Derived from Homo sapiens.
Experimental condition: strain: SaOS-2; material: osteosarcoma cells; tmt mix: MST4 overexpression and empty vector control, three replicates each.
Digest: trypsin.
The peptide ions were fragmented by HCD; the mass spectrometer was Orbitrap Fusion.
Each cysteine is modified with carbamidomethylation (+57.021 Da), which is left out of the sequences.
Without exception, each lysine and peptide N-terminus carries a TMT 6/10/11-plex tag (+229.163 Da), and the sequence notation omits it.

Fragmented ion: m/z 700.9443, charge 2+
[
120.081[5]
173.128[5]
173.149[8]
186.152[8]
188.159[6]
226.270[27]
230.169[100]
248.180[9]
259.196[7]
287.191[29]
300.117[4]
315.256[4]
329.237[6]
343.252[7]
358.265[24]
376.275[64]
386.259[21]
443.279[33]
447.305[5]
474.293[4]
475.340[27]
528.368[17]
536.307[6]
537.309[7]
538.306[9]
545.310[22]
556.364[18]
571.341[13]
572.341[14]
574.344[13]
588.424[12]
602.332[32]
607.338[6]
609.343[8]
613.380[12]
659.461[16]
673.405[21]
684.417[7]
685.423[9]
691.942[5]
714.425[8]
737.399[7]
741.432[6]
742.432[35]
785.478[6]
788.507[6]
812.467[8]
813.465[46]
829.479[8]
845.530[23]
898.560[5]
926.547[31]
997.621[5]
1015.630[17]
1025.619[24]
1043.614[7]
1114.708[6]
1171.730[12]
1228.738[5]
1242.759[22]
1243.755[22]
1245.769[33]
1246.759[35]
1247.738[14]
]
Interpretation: GVGLGEALVK (0.99)
PTMs: only the fixed ones | Formula: C58[13C]8H115N13[15N]2O17 | Calculated monoisotopic mass: 1399.8804 Da | Precursor mass error: -4.6 ppm | Bonds covered: 9 of 9 | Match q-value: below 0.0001 | Protein's organism: Homo sapiens | Measured neutral mass: 1399.874 Da | Order not shown by the fragments: none
Labelled peaks:
- y1 +K, 376.275
- y2 +V, 475.340
- y3 +L, 588.424
- y4 +A, 659.461
- y5 +E, 788.507
- y6 +G, 845.530
- y8 +GL, 1015.630
- y9 +V, 1114.708
- b1 +G, 287.191
- b2 +V, 386.259
- b3 +G, 443.279
- b4 +L, 556.364
- b5 +G, 613.380
- b6 +E, 742.432
- b7 +A, 813.465
- b8 +L, 926.547
- b9 +V, 1025.619
- y8-18, 997.621
- a1, 259.196
- a2, 358.265
- a4, 528.368
- precursor-18^2, 691.942
- cleaved tag, 230.169